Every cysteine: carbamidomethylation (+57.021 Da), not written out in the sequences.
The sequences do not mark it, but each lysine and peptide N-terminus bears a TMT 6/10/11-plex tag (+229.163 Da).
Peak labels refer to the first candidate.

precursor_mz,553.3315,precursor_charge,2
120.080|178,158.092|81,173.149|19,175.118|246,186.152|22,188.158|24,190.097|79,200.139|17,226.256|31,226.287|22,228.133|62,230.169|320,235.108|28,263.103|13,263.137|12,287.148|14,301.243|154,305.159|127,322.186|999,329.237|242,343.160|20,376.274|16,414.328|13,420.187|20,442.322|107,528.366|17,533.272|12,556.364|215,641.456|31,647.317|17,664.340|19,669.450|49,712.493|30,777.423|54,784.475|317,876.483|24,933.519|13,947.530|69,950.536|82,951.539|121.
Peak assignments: imm. F 120.080, y1-NH3 158.092, y1 175.118, internal IN-CO 200.139, internal IN 228.133, whole tag 230.169, internal DF-CO 235.108, internal DF 263.103, a1 301.243, y2-NH3 305.159, y2 322.186, b1 329.237, internal NID 343.160, a2 414.328, y3-NH3 420.187, b2 442.322, a3 528.366, y4-NH3 533.272, b3 556.364, a4 641.456, y5-NH3 647.317, y5 664.340, b4 669.450, y6 777.423, b5 784.475
Match: VINIDFR - 0.99
Modifications: only the fixed ones
Share of listed intensity explained: 85%
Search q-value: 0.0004
Protein: Prolyl endopeptidase (PREP, P48147)
Residues: 313-319
Species: Homo sapiens
Residues the ladder does not order: none

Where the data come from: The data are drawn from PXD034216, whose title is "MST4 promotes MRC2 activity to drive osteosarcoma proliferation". The material is from Homo sapiens. Peptides were generated by digestion with trypsin. Fragmentation by HCD; spectra measured on Orbitrap Fusion.